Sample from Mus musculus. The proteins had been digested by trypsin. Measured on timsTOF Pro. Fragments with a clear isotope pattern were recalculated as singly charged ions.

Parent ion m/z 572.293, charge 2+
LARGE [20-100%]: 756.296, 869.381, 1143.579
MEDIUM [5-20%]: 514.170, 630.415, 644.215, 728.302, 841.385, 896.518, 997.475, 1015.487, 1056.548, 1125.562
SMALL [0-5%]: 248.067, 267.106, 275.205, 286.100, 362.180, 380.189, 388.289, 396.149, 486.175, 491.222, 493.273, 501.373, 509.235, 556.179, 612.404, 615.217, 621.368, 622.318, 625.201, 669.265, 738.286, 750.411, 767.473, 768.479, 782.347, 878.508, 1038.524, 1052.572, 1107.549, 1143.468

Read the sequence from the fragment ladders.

Precursor (2+) at m/z 572.293: neutral mass 1142.571 Da.

In the y series, reading runs from the C-terminus and begins at water plus a proton (19.018):
y2 275.205: +256.187 = maybe K + K
y3 388.289: +113.084 = L/I
y4 501.373: +113.084 = L/I
y5 630.415: +129.042 = E
y6 767.473: +137.058 = H
y7 896.518: +129.045 = E
y8 1056.548: +160.030 = C(+57.02)
Spacing between the final y ion and MH+: 87.03 = S

From a start of one proton (1.007), the b ions read from the N-terminal end:
b2 248.067: +247.060 = a mass that would fit C(+57.02) + S
b4 514.170: +266.103 = a mass that would fit E + H
b6 756.296: +242.126 = a mass that would fit E + L/I, or K + N
b7 869.381: +113.085 = L/I
b8 997.475: +128.094 = K
Last b -> MH+ - H2O (whole peptide): 128.09 = K

Match = SC[Carbamidomethyl]EHELLKK, mass (calc.) = 1142.575 Da. These steps cannot tell L from I.

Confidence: very strong
Ions assigned: 248.067 (b2); 267.106 (internal EH); 275.205 (y2); 362.180 (internal HEL-H2O); 380.189 (internal HEL); 388.289 (y3); 396.149 (internal EHE); 486.175 (a4); 493.273 (internal HELL); 501.373 (y4); 509.235 (internal EHEL); 514.170 (b4); 556.179 (internal C[Carbamidomethyl]EHE); 612.404 (y5-H2O); 625.201 (b5-H2O); 630.415 (y5); 728.302 (a6); 738.286 (b6-H2O); 756.296 (b6); 767.473 (y6); 841.385 (a7); 869.381 (b7); 878.508 (y7-H2O); 896.518 (y7); 997.475 (b8); 1056.548 (y8); 1143.579 (parent)